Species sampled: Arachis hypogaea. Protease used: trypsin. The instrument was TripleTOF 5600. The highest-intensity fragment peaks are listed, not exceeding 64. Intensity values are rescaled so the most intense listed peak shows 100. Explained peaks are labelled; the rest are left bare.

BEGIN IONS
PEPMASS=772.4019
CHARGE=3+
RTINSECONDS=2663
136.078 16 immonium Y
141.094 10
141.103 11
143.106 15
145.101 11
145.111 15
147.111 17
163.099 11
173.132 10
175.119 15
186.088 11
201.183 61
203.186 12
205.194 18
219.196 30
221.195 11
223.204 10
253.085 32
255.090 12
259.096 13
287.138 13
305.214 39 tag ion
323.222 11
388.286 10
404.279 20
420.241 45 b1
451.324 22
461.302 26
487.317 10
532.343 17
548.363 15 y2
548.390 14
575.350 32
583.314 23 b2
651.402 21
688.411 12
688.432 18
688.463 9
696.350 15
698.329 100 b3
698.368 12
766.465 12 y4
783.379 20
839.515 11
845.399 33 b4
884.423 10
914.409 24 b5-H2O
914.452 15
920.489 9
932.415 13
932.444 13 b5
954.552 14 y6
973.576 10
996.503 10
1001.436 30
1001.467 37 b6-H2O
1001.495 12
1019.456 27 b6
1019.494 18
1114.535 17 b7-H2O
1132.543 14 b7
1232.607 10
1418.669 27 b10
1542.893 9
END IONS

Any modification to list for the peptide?
Yes; an iTRAQ 8-plex tag on the N-terminus and an iTRAQ 8-plex tag on K14.

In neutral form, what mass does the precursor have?
In daltons, 2314.184, from (m/z − 1.00728) × 3.

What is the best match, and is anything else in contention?
(+304.21)-DYDFSSLTQGMFAK(+304.21)P
How sure: 0.99

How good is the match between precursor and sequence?
The expected m/z is 772.3994, making the error +3.2 ppm.

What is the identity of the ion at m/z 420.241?
m/z 420.241 corresponds to b1, i.e. the first residue (D), charge 1+.

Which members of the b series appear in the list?
b1, b2, b3, b4, b5, b6, b7 and b10.

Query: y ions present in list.
y2, y4 and y6.